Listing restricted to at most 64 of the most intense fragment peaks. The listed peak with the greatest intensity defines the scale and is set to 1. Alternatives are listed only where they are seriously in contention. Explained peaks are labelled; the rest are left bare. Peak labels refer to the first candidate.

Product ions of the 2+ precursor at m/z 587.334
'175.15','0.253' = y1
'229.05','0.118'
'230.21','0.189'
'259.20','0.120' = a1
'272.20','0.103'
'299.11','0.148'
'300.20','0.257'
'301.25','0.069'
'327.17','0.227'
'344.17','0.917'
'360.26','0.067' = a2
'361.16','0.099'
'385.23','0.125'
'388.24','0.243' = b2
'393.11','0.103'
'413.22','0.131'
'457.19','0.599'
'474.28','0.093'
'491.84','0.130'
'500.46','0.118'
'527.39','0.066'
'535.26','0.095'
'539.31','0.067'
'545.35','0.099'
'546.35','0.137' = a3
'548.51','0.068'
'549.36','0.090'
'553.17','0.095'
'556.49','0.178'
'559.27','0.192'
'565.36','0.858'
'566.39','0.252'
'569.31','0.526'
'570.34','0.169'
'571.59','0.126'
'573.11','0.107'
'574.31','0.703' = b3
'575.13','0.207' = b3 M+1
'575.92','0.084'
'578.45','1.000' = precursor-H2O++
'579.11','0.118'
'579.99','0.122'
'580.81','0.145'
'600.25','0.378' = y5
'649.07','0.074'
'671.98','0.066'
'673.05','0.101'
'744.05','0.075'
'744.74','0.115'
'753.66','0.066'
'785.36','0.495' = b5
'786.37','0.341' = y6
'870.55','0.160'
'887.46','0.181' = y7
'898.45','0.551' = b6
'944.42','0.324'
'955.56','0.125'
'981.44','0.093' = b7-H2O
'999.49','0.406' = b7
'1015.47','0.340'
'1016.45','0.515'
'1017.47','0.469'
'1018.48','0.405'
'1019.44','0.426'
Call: [+229.1629]-GTWPNITR - almost certain
Modifications: a TMT 6/10/11-plex tag on the N-terminus
Bond coverage: 6 of 7
From protein: Putative mitochondrial transporter UCP3 (Ucp3, P56501)
Residues: 177-184
Measured neutral mass: 1172.653 Da
Stretches of unproven order: P4-N5

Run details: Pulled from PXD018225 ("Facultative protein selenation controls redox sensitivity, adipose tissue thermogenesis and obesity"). The sample comes from Mus musculus. Enzyme: trypsin. Spectra from LTQ Orbitrap Velos, fragmentation method CID. Fragment tolerance: 0.5 m/z.